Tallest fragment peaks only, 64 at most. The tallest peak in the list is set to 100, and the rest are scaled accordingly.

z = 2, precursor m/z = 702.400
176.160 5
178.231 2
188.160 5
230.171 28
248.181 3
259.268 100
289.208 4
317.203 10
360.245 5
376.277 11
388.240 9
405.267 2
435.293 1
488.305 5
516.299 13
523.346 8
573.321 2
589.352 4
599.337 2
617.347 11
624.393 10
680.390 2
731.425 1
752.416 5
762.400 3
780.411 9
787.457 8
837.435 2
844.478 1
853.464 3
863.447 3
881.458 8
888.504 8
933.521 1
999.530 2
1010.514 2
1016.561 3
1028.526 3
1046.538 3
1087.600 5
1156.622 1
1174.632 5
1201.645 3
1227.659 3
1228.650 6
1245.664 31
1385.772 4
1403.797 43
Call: (tmt)-SAQTYTFK(tmt) - firm
PTMs: a TMT 6/10/11-plex tag on the N-terminus and a TMT 6/10/11-plex tag on K8 | Molecular formula: C59[13C]8H104N12[15N]2O18 | Monoisotopic mass: 1402.7862 Da | Intensity explained: 55% | Bond coverage: 7 of 7 | Protein: Dihydrolipoyl dehydrogenase (pdhD, P21880) | Peptide ends: one end was not made by the enzyme | Stretches of unproven order: none
Assigned peaks: 1403.797 is precursor, 230.171 is whole tag, 516.299 is b_3, 376.277 is y_1, 617.347 is b_4, 624.393 is y_3, 317.203 is b_1, 388.240 is b_2, 780.411 is b_5, 523.346 is y_2, 787.457 is y_4, 888.504 is y_5, 881.458 is b_6, 752.416 is a_5, 488.305 is a_3, 360.245 is a_2, 1087.600 is y_7, 289.208 is a_1, 589.352 is a_4, 1028.526 is b_7, 1016.561 is y_6, 863.447 is b_6-H2O, 762.400 is b_5-H2O, 853.464 is a_6, 599.337 is b_4-H2O, 999.530 is y_6-NH3, 1010.514 is b_7-H2O

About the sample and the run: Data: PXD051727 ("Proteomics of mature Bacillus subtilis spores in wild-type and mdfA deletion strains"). Species sampled: Bacillus subtilis PY79. Experimental condition: strain: PY79; material: mature spores; extract: high pH reversed-phase peptide fraction; fraction: 5. The digestion used trypsin. Analysis was carried out on Orbitrap Fusion.